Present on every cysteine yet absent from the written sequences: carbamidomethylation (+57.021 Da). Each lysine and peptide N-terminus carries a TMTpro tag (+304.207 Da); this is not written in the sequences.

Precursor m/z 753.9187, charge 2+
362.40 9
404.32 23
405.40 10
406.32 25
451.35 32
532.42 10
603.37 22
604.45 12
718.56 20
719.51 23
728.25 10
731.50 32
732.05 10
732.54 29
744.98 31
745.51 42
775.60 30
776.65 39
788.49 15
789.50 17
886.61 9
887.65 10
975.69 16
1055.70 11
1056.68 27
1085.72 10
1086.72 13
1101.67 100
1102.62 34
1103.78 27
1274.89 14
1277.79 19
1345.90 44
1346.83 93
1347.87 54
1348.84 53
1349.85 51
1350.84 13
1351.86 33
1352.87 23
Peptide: TPQGQLQGAFR
ID confidence: 45%
Peak annotations:
1101.67,y10
406.32,b1
603.37,a3
788.49,a5
744.98,precursor-H2O^2
1102.62,y10 M+1

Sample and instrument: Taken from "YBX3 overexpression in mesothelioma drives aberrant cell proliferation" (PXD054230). Sampled organism(s): Homo sapiens. Sample details: material: cultured cells; extract: OOPS interface (RNA-bound proteins); mixed conditions: mesothelioma patient-derived cell lines 7T, 8T, 13T and healthy primary control cells. The proteins had been digested by trypsin. Fragmentation: CID; instrument: Orbitrap Fusion Lumos. Fragments were measured at unit resolution, so match them within 0.5 m/z.